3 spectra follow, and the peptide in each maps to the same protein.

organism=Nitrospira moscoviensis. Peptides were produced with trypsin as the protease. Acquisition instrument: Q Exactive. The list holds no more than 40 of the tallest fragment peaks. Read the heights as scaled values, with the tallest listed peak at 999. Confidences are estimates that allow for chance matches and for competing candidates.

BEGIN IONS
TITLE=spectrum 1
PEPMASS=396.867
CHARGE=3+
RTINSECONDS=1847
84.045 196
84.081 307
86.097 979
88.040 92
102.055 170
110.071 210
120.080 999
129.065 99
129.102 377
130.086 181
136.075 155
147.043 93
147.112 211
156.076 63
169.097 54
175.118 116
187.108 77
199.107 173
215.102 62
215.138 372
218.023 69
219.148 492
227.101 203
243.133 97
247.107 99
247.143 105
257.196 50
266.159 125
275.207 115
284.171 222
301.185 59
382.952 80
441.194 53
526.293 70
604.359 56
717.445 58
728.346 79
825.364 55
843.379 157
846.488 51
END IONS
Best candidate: VFVDSDLEHK
Reliability: very strong, 99%
Fragment matches: 120.080 [Imm-F], 86.097 [Imm-L/I], 219.148 [a2], 129.102 [y1-18], 215.138 [internal-LE-28], 84.081 [Imm-K-17], 284.171 [y2], 147.112 [y1], 110.071 [Imm-H], 84.045 [Imm-E-18], 130.086 [y1-17], 102.055 [Imm-E], 843.379 [y7], 266.159 [y2-18], 247.143 [b2], 243.133 [internal-LE], 88.040 [Imm-D], 728.346 [y6], 187.108 [internal-VD-28], 526.293 [y4], 215.102 [internal-VD], 825.364 [y7-18]

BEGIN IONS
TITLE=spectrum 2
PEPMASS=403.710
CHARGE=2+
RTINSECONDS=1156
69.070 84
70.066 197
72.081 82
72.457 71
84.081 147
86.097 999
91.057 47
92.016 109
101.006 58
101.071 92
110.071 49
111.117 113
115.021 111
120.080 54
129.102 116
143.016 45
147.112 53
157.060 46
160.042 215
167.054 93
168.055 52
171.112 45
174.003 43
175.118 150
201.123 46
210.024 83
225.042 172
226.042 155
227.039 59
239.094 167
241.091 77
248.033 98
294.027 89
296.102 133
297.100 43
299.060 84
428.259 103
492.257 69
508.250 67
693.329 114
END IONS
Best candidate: IGQFGER
Reliability: strong, 95%
Fragment matches: 86.097 [Imm-L/I], 175.118 [y1], 693.329 [y6], 101.071 [Imm-Q], 508.250 [y4], 120.080 [Imm-F], 171.112 [b2]

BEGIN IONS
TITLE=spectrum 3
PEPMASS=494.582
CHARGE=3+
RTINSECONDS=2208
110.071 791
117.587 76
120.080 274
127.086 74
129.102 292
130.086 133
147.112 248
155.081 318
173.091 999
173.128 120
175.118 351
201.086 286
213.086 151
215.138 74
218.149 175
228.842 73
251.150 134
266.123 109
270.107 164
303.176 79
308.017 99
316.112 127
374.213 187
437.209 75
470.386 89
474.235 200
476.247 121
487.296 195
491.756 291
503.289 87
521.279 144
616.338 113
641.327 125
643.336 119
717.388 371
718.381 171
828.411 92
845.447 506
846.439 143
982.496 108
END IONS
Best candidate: AEDALHQTEAQLR
Reliability: very strong, 99%
Fragment matches: 173.091 [a2], 110.071 [Imm-H], 845.447 [y7], 717.388 [y6], 175.118 [y1], 491.756 [y8^2], 201.086 [b2], 487.296 [y4], 251.150 [internal-LH], 316.112 [b3], 641.327 [y11^2], 616.338 [y5], 266.123 [internal-HQ], 982.496 [y8], 828.411 [y7-17], 437.209 [internal-DALH]

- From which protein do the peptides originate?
  histidine kinase (NITMOv2_4074, A0A0K2GHM6).

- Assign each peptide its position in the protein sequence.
  VFVDSDLEHK (222-231), IGQFGER (633-639), AEDALHQTEAQLR (642-654).

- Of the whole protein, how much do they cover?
  Coverage by residue: 30 of 1034 (3%).